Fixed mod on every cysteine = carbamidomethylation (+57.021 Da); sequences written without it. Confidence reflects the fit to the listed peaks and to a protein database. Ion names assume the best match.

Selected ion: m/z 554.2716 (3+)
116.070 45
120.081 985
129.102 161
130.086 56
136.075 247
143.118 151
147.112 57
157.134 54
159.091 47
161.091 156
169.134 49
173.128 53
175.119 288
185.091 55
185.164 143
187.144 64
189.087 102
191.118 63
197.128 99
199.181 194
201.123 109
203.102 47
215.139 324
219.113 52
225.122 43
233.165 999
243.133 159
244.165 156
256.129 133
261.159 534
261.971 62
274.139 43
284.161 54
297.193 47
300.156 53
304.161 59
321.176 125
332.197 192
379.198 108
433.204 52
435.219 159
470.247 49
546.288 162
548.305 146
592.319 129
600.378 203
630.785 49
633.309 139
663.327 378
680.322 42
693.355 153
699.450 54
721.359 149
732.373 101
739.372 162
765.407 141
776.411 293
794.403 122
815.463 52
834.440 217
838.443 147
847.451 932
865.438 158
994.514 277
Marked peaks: 147.112: y1 +K; 244.165: y2 +P; 191.118: y3(2+) +H; 739.372: y6 +EQT; 838.443: y7 +V; 630.785: y10(2+) +DCF; 680.322: y11(2+) +V; 189.087: b2 +TS; 129.102: y1-H2O; 130.086: y1-NH3; 592.319: y5-H2O; 721.359: y6-H2O; 284.161: b3-H2O; 161.091: a2; 120.081: imm F
Peptide call: TSLVDCFVEQTHPK
Confidence: 99%
Runners-up: none found
Modifications: only the fixed ones | Formula: C72H113N19O24S | Intensity explained: 23% | Bonds covered: 8 of 13 | Protein: Tr-type G domain-containing protein (TRIADDRAFT_22861, B3RQS2) | Protein positions: 143-156 | Precursor neutral mass: 1659.793 Da
Likely also present: IFAIDINSSK (2+), giving 261.159: b2; 321.176: y3; 332.197: b3; 435.219: y4; 548.305: y5; 663.327: y6; 776.411: y7; 847.451: y8; 994.514: y9

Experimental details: Sample organism: Trichoplax sp. H2. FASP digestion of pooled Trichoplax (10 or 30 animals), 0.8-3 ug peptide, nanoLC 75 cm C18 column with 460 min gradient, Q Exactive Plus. Sample conditions: material: whole animals. Enzyme: trypsin. The peptide ions were fragmented by HCD.